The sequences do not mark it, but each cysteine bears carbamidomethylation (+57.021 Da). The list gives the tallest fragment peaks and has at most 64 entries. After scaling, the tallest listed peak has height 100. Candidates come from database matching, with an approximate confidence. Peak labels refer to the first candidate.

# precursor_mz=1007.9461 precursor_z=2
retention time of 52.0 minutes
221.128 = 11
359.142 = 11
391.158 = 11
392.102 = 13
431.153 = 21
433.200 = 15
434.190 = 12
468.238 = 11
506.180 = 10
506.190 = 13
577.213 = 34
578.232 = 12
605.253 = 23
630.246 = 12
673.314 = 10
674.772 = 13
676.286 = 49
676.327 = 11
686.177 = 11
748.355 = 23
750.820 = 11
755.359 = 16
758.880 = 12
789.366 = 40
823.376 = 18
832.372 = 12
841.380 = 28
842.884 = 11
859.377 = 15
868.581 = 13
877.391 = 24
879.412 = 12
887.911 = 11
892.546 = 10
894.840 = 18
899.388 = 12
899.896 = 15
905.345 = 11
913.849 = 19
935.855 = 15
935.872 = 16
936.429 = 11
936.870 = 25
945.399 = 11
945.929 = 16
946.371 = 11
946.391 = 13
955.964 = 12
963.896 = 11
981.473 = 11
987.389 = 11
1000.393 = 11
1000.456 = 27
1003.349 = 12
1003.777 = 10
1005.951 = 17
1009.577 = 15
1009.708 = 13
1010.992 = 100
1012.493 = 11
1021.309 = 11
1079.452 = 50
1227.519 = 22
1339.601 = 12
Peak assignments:
748.355 y6+
877.391 y7+
1079.452 y9+
1339.601 y11+
755.359 y13++
841.380 y15++
391.158 b4+
506.190 b5+
577.213 b6+
676.286 b7+
789.366 b8+
936.429 b9+
859.377 y7-H2O+
605.253 y10-NH3++
832.372 y15-H2O++
963.896 y17-NH3++
Candidates, best first:
- AFDGDAVLFSDESEHFTK, 90%
Modifications: none; Monoisotopic mass: 2013.8956 Da; Error: -8.9 ppm; Observed mass: 2013.878 Da; Specificity: one end was not made by the enzyme; Order not fixed by the main ion series: A1-D3, S10-D11, S13-K18

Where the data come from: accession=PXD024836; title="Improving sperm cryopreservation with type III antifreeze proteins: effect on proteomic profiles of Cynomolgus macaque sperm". Experimental condition: organism: Macaca fascicularis; material: sperm. Proteins were cut into peptides with trypsin. MS used: timsTOF Pro.